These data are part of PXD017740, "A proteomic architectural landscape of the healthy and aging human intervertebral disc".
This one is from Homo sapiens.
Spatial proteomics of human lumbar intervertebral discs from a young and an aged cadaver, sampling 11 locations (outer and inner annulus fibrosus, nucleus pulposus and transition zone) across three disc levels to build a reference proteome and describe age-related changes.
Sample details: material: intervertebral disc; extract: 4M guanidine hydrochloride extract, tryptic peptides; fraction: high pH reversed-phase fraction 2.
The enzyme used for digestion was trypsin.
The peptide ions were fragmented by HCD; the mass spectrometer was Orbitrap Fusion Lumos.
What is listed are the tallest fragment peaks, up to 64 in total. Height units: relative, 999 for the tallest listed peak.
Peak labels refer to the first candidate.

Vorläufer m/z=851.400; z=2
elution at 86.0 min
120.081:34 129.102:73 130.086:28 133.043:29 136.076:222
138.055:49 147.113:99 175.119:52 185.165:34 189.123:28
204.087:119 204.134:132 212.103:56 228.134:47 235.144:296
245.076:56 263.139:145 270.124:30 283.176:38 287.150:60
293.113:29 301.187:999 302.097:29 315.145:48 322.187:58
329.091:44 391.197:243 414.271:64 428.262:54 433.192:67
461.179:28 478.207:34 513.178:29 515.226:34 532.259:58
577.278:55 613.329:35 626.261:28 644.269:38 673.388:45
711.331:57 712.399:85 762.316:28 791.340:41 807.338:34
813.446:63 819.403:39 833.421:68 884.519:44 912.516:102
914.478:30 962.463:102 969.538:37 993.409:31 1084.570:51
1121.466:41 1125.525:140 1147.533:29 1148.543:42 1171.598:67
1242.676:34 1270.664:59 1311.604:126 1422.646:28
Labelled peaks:
147.113	y1 +K
204.134	y2 +G
301.187	y3 +P
414.271	y4 +I
673.388	y7 +GTT
833.421	y8 +C(+57.02)
962.463	y9 +E
1125.525	y10 +Y
1311.604	y11 +W
263.139	b2 +YV
391.197	b3 +Q
577.278	b4 +W
129.102	y1-H2O
130.086	y1-NH3
283.176	y3-H2O
1422.646	y12-NH3
711.331	y12-H2O(2+)
235.144	a2
228.134	int(VQ)
287.150	int(QW-CO)
293.113	int(YE)
315.145	int(QW)
478.207	int(QWY)
133.043	immonium C(cam)
136.076	immonium Y
Best candidate: YVQWYEC(+57.02)GTTIPGK - 99%
Modified residues: carbamidomethylation on C7
Chemical formula: C78H112N18O23S
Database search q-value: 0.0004
From protein: Target of Nesh-SH3 (ABI3BP, Q7Z7G0)
Precursor neutral mass: 1700.785 Da
Peptide ends: one end was not made by the enzyme
Stretches of unproven order: Y1-V2, G8-T10